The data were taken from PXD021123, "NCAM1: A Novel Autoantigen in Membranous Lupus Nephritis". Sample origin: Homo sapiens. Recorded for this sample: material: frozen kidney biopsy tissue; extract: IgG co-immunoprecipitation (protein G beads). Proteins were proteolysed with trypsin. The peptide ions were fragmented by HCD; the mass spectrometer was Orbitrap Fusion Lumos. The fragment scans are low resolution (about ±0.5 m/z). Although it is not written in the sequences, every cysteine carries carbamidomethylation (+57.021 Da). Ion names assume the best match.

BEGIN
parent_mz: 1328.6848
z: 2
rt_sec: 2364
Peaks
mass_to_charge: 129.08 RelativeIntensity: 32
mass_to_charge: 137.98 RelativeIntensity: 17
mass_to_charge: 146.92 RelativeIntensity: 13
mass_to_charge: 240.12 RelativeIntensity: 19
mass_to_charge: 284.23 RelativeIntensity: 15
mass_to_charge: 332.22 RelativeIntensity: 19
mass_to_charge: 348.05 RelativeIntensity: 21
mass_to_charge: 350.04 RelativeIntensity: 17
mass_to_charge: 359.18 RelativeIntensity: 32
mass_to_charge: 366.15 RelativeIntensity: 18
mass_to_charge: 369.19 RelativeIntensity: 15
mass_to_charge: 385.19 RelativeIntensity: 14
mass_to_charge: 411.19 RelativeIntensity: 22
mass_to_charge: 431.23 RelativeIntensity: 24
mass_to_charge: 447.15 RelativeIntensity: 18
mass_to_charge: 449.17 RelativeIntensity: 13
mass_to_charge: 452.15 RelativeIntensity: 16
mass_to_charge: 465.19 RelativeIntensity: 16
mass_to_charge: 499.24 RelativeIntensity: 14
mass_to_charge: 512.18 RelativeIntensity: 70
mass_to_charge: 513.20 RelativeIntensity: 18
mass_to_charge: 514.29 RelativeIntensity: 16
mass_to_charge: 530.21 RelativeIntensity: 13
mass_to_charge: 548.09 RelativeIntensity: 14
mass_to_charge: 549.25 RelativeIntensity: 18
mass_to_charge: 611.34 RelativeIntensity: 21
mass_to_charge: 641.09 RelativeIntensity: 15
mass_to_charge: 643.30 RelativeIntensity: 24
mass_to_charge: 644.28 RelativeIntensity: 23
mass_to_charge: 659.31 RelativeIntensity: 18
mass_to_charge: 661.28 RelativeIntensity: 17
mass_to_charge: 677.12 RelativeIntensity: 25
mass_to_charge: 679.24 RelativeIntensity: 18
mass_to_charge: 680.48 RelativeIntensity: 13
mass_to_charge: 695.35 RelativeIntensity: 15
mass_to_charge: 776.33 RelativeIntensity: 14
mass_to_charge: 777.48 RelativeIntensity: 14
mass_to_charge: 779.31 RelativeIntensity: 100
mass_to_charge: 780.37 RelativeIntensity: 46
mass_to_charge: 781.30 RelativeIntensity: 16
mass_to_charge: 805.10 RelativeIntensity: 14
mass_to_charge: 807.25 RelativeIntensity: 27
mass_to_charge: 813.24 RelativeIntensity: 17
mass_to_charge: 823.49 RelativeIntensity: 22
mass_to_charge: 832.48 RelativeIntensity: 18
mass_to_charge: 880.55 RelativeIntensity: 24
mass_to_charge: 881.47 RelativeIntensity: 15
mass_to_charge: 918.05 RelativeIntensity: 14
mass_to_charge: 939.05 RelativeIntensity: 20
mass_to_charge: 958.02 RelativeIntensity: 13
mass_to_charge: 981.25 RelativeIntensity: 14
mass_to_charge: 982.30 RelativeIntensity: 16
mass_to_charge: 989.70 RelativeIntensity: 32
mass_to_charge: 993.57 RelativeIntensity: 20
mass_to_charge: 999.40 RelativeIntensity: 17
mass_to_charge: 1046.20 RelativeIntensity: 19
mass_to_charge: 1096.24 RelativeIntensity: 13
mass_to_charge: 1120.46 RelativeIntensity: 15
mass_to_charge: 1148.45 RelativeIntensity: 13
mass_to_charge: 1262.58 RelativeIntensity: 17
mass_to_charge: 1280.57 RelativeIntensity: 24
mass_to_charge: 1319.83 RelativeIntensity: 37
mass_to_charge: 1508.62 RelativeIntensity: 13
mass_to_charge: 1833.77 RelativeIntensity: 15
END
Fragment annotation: none made
Sequences that fit: unknown
Neutral mass: 2655.355 Da